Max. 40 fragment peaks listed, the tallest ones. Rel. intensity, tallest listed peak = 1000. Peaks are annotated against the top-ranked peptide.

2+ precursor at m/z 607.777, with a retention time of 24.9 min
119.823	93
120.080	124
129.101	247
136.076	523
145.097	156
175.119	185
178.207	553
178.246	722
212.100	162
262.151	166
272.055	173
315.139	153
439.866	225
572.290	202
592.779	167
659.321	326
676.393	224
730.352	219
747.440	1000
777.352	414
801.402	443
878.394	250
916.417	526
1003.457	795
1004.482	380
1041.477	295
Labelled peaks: 120.080 imm. F, 136.076 imm. Y, 175.119 y1, 212.100 b2, 262.151 y2, 572.290 y4, 659.321 y5, 730.352 y6, 801.402 y7, 916.417 y8, 1003.457 y9
Peptide call: NPSDAASYFSR
Estimated confidence: almost certain
Chemical formula: C52H75N15O19 | Theoretical neutral mass: 1213.5364 Da | Bond coverage: 8 of 10 | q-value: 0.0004 | Precursor neutral mass: 1213.539 Da

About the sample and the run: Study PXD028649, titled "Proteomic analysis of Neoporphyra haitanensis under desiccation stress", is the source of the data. Derived from Pyropia haitanensis. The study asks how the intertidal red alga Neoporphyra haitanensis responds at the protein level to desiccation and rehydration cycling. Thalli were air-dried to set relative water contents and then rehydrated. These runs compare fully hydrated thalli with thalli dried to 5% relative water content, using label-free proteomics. Sample details: material: thalli; treatment: desiccation to 5% relative water content. Proteins were digested with trypsin. Which instrument and fragmentation? Orbitrap Fusion Lumos and HCD.